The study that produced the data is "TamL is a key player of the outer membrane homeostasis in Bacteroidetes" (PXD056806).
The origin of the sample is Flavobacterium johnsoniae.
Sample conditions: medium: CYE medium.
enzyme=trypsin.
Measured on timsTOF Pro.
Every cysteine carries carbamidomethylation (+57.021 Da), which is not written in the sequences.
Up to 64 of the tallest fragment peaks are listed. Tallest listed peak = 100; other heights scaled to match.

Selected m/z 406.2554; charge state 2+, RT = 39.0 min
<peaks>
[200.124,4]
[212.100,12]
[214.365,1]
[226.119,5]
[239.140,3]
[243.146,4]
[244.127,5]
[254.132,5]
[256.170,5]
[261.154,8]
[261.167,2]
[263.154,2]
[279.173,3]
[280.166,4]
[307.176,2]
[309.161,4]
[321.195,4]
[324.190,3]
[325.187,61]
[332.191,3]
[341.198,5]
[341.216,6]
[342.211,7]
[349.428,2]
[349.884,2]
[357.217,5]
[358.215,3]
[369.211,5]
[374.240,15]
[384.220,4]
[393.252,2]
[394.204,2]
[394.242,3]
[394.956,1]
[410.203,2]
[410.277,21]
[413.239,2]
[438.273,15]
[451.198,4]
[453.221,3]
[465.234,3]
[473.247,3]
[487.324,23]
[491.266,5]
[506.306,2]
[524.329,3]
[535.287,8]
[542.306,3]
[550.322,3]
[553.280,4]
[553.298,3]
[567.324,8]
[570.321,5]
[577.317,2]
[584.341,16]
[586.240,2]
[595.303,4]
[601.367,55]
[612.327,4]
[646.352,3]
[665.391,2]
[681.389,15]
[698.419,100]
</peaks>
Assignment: IPNLINK
Confidence: high
Modified residues: none
Molecular formula: C37H66N10O10
Explained intensity: 68%
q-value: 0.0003
Protein match: Kdo domain containing protein (SAMN05444388_105263, A0A1M5P7I4)
Protein's organism: Flavobacterium johnsoniae
Neutral mass: 810.496 Da
Residues the ladder does not order: N6-K7
Matched peaks: 243.146: y2-H2O, 244.127: y2-NH3, 261.154: y2, 307.176: b3-H2O, 325.187: b3, 341.198: y6-NH3++, 341.216: int NLI, 357.217: y3-NH3, 374.240: y3, 410.277: a4, 438.273: b4, 487.324: y4, 584.341: y5-NH3, 601.367: y5, 681.389: y6-NH3, 698.419: y6